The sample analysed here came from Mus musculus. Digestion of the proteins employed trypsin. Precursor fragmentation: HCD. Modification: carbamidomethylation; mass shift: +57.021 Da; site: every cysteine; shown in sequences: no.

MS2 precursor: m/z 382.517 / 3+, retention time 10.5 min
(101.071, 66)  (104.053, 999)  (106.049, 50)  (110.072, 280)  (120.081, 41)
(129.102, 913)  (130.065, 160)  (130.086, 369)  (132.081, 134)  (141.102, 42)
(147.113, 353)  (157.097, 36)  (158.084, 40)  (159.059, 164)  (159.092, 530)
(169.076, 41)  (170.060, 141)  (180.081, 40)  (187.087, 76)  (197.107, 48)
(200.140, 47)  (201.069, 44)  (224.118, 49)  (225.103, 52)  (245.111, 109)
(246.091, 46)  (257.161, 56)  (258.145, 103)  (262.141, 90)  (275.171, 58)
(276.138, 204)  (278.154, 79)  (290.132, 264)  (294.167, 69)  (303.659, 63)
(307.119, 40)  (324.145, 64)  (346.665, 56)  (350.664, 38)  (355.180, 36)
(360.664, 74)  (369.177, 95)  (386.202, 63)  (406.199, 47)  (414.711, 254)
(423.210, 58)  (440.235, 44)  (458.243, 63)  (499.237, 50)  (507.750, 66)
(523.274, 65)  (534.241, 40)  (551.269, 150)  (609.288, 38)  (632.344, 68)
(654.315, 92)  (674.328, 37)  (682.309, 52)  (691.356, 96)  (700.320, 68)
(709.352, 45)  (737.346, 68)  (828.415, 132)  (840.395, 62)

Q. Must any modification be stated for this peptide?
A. No, none.

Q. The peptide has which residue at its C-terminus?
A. Lysine, K.

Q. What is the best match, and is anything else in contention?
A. MWHREQMK, confident, 99%

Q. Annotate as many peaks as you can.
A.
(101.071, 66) [imm. Q]  (104.053, 999) [imm. M]  (106.049, 50) [?]  (110.072, 280) [imm. H]  (120.081, 41) [?]
(129.102, 913) [y1-H2O]  (130.065, 160) [?]  (130.086, 369) [y1-NH3]  (132.081, 134) [?]  (141.102, 42) [?]
(147.113, 353) [y1]  (157.097, 36) [?]  (158.084, 40) [?]  (159.059, 164) [?]  (159.092, 530) [imm. W]
(169.076, 41) [?]  (170.060, 141) [?]  (180.081, 40) [?]  (187.087, 76) [?]  (197.107, 48) [?]
(200.140, 47) [?]  (201.069, 44) [?]  (224.118, 49) [?]  (225.103, 52) [?]  (245.111, 109) [?]
(246.091, 46) [?]  (257.161, 56) [?]  (258.145, 103) [?]  (262.141, 90) [?]  (275.171, 58) [?]
(276.138, 204) [?]  (278.154, 79) [y2]  (290.132, 264) [a2]  (294.167, 69) [internal-HR]  (303.659, 63) [?]
(307.119, 40) [?]  (324.145, 64) [internal-WH]  (346.665, 56) [?]  (350.664, 38) [?]  (355.180, 36) [?]
(360.664, 74) [?]  (369.177, 95) [?]  (386.202, 63) [?]  (406.199, 47) [y6-NH3++]  (414.711, 254) [y6++]
(423.210, 58) [internal-HRE]  (440.235, 44) [?]  (458.243, 63) [?]  (499.237, 50) [y7-NH3++]  (507.750, 66) [y7++]
(523.274, 65) [?]  (534.241, 40) [?]  (551.269, 150) [internal-HREQ]  (609.288, 38) [internal-WHRE]  (632.344, 68) [?]
(654.315, 92) [?]  (674.328, 37) [y5-NH3]  (682.309, 52) [?]  (691.356, 96) [y5]  (700.320, 68) [?]
(709.352, 45) [?]  (737.346, 68) [?]  (828.415, 132) [y6]  (840.395, 62) [?]

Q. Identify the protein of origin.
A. Asparagine--tRNA ligase, cytoplasmic (Nars1, Q8BP47), residues 80 to 87.

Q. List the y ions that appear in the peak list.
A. y1, y2, y5, y6 and y7.

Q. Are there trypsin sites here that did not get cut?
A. Cleavage was missed after R4, for a total of 1.